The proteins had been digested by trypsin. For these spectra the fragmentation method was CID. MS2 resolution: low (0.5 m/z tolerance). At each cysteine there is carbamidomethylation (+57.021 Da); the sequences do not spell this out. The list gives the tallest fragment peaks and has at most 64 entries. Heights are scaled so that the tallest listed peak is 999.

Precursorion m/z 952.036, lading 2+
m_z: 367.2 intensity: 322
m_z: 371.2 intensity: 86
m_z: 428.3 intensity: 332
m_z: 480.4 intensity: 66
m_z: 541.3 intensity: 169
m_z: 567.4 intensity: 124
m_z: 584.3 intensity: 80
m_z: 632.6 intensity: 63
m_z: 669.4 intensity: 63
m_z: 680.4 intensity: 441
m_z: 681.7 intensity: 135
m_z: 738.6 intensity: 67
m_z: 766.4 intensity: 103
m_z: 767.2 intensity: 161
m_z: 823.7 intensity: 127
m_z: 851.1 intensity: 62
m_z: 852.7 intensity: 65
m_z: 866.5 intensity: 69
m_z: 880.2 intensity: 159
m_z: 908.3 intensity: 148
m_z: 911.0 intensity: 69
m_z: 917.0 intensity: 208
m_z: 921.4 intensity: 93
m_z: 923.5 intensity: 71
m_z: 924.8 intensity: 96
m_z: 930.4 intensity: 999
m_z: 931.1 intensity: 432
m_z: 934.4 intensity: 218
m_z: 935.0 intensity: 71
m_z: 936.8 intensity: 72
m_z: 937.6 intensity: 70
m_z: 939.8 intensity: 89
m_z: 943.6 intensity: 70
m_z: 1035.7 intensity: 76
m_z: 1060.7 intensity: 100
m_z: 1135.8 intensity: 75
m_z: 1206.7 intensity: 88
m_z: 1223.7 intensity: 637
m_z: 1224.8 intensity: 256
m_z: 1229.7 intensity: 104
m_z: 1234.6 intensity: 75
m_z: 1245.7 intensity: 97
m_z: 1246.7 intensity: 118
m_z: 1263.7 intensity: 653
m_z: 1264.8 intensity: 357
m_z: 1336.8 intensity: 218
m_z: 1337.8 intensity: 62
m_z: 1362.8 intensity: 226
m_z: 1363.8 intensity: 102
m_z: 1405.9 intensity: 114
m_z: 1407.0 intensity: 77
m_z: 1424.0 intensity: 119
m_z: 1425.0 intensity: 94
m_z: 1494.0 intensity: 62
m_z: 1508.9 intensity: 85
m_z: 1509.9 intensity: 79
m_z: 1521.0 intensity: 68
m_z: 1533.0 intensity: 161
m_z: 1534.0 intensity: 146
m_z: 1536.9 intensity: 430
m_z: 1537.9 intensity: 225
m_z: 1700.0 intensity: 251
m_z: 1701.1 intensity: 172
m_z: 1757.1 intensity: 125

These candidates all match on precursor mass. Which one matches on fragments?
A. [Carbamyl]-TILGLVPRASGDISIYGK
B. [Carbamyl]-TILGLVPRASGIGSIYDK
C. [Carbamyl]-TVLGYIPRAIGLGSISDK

Answer: A
Matches (b and y ions) = 24 for A, 15 for B and 4 for C.

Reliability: highly likely
Identified fragments: 367.2 [y3]; 480.4 [y4]; 567.4 [y5]; 680.4 [y6]; 1263.7 [y12]; 632.6 [y12++]; 1362.8 [y13]; 738.6 [y14++]; 1533.0 [y15]; 767.2 [y15++]; 823.7 [y16++]; 880.2 [y17++]; 371.2 [b3]; 428.3 [b4]; 541.3 [b5]; 1223.7 [b12]; 1336.8 [b13]; 1424.0 [b14]; 1536.9 [b15]; 1700.0 [b16]; 1757.1 [b17]; 1245.7 [y12-H2O]; 1246.7 [y12-NH3]; 1206.7 [b12-NH3]; 1405.9 [b14-H2O]; 1224.8 [b12 isotope]; 1264.8 [y12 isotope]; 1337.8 [b13 isotope]; 1363.8 [y13 isotope]; 1425.0 [b14 isotope]; 1534.0 [y15 isotope]; 1537.9 [b15 isotope]; 1701.1 [b16 isotope]